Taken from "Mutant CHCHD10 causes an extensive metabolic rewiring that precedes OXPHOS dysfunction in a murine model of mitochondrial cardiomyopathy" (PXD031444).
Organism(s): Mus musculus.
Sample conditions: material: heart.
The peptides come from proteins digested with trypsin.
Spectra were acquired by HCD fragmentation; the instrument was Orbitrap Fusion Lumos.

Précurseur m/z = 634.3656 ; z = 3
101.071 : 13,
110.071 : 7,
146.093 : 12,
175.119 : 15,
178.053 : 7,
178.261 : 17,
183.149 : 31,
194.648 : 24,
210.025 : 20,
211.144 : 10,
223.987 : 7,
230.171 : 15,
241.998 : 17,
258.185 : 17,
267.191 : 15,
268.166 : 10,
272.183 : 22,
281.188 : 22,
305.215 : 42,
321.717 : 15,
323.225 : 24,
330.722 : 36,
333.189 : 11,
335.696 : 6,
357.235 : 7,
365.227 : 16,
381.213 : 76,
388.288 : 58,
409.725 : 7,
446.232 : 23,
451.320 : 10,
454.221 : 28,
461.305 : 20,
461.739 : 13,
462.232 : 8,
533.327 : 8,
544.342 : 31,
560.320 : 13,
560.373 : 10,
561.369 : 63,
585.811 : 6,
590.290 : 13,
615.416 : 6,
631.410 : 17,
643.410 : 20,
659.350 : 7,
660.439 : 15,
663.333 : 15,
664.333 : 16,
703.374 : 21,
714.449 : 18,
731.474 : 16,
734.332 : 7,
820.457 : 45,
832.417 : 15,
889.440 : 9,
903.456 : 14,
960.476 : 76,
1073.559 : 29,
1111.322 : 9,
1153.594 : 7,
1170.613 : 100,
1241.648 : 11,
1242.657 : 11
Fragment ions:
ion	m/z
y1+ +R	175.12
y3+ +SA	333.19
y4+ +E	462.23
y5+ +Q	590.29
y6+ +L	703.37
y7+ +E	832.42
y8+ +A	903.46
y9+ +G	960.48
y10+ +L	1073.56
y11+ +P	1170.61
y11++	585.81
y12+ +A	1241.65
b2+ +QK[+304.2071]	561.37
b2++	281.19
b3+ +V	660.44
b3++	330.72
b4+ +A	731.47
y11-NH3+	1153.59
b2-NH3+	544.34
b2-H2O++	272.18
b3-NH3+	643.41
b3-H2O++	321.72
b4-NH3+	714.45
b4-H2O++	357.24
a1+	101.07
internal PL-CO	183.15
internal PL	211.14
internal VAP	268.17
cleaved tag	305.22
y12+ iso1	1242.66
Sequence: QK[+304.2071]VAPLGAELQESAR
Match confidence: 99%
Error: +2.5 ppm
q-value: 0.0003